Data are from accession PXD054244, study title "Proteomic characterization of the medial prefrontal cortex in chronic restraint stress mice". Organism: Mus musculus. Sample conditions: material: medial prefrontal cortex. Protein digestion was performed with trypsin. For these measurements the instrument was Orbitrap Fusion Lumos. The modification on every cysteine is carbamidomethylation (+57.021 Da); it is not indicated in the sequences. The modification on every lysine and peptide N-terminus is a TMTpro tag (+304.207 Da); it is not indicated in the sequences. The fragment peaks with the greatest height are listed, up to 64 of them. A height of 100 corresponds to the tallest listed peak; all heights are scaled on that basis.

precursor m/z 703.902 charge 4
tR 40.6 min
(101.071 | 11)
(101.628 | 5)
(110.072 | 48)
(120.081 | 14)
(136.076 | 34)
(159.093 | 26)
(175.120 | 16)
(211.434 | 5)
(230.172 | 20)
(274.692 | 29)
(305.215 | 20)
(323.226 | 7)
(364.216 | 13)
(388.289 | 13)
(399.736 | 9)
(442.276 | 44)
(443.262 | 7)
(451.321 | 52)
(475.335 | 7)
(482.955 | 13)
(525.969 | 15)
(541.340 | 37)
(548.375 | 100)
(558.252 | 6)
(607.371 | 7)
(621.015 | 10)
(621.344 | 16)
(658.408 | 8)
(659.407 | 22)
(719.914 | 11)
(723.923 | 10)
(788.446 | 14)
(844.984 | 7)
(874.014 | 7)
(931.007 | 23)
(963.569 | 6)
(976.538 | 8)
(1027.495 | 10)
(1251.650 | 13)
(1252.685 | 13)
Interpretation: HVWASKEELGDYLQPK (0.99)
Calculated mass: 2811.5741 Da; Matched intensity: 75%; Neutral mass: 2811.579 Da
Annotation:
(101.071 | 11) "immonium Q"
(101.628 | 5) "unknown"
(110.072 | 48) "immonium H"
(120.081 | 14) "unknown"
(136.076 | 34) "immonium Y"
(159.093 | 26) "immonium W"
(175.120 | 16) "unknown"
(211.434 | 5) "unknown"
(230.172 | 20) "unknown"
(274.692 | 29) "y2^2"
(305.215 | 20) "tag ion"
(323.226 | 7) "unknown"
(364.216 | 13) "b3^2"
(388.289 | 13) "unknown"
(399.736 | 9) "b4^2"
(442.276 | 44) "b1"
(443.262 | 7) "unknown"
(451.321 | 52) "y1"
(475.335 | 7) "unknown"
(482.955 | 13) "b7^3"
(525.969 | 15) "b8^3"
(541.340 | 37) "b2"
(548.375 | 100) "y2"
(558.252 | 6) "unknown"
(607.371 | 7) "unknown"
(621.015 | 10) "b11^3"
(621.344 | 16) "b11^3 13C"
(658.408 | 8) "unknown"
(659.407 | 22) "b6^2"
(719.914 | 11) "unknown"
(723.923 | 10) "b7^2"
(788.446 | 14) "b8^2"
(844.984 | 7) "b9^2"
(874.014 | 7) "unknown"
(931.007 | 23) "b11^2"
(963.569 | 6) "unknown"
(976.538 | 8) "unknown"
(1027.495 | 10) "unknown"
(1251.650 | 13) "unknown"
(1252.685 | 13) "unknown"